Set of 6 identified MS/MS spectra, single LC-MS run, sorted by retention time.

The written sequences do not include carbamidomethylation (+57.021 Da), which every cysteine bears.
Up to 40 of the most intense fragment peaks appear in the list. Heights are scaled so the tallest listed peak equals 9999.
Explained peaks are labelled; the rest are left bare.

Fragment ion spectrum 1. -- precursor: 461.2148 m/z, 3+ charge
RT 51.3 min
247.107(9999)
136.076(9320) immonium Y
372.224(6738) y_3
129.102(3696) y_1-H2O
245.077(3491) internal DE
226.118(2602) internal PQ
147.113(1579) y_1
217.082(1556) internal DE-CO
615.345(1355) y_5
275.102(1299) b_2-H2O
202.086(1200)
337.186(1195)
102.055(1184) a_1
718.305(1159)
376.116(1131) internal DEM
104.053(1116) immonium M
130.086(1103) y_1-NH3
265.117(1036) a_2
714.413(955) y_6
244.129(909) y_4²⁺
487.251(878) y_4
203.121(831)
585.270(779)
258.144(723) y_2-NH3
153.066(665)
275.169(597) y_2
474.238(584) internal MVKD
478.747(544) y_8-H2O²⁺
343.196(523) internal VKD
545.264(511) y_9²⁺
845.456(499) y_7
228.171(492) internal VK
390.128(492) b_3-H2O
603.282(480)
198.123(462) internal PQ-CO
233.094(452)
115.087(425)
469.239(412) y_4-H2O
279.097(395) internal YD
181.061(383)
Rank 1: EYDEMVKDPQK
Confidence in the match: 0.99
Elemental formula: C59H92N14O22S | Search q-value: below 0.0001

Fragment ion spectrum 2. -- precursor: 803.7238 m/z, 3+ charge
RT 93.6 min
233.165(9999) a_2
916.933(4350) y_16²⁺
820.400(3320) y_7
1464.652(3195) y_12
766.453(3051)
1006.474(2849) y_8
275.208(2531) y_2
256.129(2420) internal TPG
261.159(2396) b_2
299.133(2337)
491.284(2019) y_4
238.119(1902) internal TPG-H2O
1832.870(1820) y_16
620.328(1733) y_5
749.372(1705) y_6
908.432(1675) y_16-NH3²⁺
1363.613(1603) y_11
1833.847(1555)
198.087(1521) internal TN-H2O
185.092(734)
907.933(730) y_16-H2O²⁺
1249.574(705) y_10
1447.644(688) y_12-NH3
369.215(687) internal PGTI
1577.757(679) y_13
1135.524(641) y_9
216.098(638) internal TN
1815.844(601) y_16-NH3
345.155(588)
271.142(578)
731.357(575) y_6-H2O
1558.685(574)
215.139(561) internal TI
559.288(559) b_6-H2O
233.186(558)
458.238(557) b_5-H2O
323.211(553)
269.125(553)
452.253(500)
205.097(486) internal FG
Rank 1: LFGGTTPGTITNNEWAEETDKK
Confidence in the match: 0.99
Elemental formula: C105H161N27O38 | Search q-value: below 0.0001

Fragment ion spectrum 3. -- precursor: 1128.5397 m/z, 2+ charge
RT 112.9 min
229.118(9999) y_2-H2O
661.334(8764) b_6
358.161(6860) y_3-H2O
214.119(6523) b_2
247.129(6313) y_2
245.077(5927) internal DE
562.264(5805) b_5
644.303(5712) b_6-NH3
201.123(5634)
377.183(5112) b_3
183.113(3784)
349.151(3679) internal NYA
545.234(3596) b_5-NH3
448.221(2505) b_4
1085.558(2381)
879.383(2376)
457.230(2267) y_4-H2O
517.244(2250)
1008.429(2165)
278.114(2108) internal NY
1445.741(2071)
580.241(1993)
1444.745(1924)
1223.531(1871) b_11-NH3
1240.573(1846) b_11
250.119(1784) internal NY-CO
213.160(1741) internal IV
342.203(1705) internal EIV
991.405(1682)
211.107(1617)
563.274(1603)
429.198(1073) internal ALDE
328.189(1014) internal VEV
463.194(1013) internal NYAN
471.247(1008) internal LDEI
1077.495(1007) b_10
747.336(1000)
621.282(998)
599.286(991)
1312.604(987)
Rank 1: VNYANVSTNNYALDEIVEVE
Confidence in the match: 0.90
Elemental formula: C98H150N24O37 | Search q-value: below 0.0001

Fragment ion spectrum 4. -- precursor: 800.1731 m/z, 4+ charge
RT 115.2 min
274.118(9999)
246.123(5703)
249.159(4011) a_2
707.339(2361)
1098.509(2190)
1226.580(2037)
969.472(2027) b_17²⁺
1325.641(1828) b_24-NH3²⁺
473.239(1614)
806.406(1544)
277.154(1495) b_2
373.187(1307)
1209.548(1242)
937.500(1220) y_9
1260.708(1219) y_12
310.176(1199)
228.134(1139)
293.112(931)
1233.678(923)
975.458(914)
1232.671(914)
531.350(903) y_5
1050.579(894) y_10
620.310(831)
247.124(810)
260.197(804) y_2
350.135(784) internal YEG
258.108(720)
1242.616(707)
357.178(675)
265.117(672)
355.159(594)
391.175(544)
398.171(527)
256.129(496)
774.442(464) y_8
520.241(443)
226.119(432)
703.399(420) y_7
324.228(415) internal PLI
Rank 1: IYEGVSVNAFDLHNIQHPLIYAGDASIIK
Confidence in the match: 0.90
Elemental formula: C147H225N37O43 | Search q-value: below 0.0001
Looks chimeric with: SWVQEYVSFYYK, charge 2, m/z 799.88; its peaks: b_2 274.12, y_2 310.18, b_3 373.19, y_3 473.24, y_4 620.31, y_5 707.34, y_6 806.41, y_8 1098.51, y_9 1226.58

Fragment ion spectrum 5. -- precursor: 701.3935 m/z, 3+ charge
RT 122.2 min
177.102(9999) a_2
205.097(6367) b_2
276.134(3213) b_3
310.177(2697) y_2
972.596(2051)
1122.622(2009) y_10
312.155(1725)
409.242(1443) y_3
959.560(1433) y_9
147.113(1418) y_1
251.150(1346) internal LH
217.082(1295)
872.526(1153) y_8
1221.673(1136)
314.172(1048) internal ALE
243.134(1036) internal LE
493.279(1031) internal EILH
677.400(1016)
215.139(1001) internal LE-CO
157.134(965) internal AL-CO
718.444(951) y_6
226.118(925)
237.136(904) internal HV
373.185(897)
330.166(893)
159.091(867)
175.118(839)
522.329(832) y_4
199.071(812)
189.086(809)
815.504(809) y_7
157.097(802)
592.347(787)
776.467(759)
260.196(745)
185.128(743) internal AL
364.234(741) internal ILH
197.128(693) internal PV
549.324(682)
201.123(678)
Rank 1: GFALEILHVYSGPPVIVYK
Confidence in the match: 0.99
Elemental formula: C103H156N22O25 | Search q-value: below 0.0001

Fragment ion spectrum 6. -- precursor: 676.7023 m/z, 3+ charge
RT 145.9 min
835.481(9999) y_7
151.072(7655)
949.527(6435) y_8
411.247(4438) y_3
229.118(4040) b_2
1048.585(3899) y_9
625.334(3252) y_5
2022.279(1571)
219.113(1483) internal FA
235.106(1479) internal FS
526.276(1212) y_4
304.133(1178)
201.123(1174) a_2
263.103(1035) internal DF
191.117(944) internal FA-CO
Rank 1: IDFSSVFALVNPIVDHVR
Confidence in the match: 0.90
Elemental formula: C94H146N24O26 | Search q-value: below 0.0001

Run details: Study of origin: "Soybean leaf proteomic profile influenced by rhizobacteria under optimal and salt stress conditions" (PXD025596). Derived from Glycine max. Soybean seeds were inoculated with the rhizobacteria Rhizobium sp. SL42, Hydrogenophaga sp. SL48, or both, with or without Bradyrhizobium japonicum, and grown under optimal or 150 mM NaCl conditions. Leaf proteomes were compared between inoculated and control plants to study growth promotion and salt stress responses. Experimental condition: material: leaf; setting: growth chamber, vermiculite; time: 28 days after planting. The peptides come from proteins digested with trypsin. Recorded on Q Exactive HF.